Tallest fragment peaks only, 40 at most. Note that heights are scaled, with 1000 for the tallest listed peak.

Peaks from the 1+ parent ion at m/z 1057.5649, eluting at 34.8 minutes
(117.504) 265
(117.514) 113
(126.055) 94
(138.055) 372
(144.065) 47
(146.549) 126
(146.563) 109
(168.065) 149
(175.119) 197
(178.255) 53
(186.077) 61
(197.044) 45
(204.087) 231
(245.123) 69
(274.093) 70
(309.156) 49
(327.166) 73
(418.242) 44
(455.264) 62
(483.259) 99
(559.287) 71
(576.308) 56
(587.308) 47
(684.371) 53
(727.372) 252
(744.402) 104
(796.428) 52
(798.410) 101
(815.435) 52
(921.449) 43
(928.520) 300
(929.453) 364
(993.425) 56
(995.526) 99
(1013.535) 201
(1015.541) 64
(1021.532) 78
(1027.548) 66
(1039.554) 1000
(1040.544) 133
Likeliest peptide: ELAPAGTGVSR (prob. 0.99)
Modified residues: none
Explained intensity: 46%
Neutral mass: 1056.558 Da
Order not shown by the fragments: P4-A5, G6-T7, G8-V9
Ion assignments: {"175.12": "y1", "327.17": "int. PAGT", "418.24": "y4", "483.26": "int. PAGTGV", "559.29": "y6-17", "576.31": "y6", "727.37": "y8-17", "744.40": "y8", "796.43": "b9", "798.41": "y9-17", "815.44": "y9", "928.52": "y10", "1039.55": "p-18", "1040.54": "p-17"}

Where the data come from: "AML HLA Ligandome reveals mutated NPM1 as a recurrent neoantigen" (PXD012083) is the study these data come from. This sample is of Homo sapiens origin. Experimental condition: clinical group: acute myeloid leukemia; extract: HLA-bound peptides (immunoprecipitation). A protease was not used on the sample before the peptides were measured. Fragmentation mode: HCD.